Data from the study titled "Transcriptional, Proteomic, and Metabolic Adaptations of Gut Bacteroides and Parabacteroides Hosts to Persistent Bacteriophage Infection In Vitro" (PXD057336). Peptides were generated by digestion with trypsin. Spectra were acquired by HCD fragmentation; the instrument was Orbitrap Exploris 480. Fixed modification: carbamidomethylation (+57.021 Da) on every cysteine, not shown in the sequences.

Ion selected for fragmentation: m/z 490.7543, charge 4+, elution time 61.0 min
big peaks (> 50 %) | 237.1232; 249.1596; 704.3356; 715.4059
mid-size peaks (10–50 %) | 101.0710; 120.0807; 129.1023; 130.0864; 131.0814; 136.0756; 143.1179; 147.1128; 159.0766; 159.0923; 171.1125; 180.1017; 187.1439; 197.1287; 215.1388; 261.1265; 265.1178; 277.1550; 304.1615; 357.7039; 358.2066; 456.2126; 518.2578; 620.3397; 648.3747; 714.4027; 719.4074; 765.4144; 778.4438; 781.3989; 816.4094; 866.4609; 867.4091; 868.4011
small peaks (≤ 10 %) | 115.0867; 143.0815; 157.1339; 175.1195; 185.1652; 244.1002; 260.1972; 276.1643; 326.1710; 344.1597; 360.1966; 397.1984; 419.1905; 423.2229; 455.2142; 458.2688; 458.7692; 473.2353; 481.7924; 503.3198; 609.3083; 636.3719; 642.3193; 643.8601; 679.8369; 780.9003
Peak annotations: 147.1128: y(1) +K; 503.3198: y(4) +DLK; 780.9003: y(14)++; 816.4094: y(15)++ +A; 159.0766: b(2) +SA; 129.1023: y(1)-H2O; 130.0864: y(1)-NH3; 131.0814: a(2); 120.0807: immonium F; 781.3989: y(14)++ isotope
Proposed peptide: SAVAAAMNHFGVTEADLKK (90%)
Mods: none; Monoisotopic mass: 1958.9884 Da; Neutral mass: 1958.988 Da; Residues whose order the peaks leave open: S1-A2, V3-A4, A6-A15, D16-K18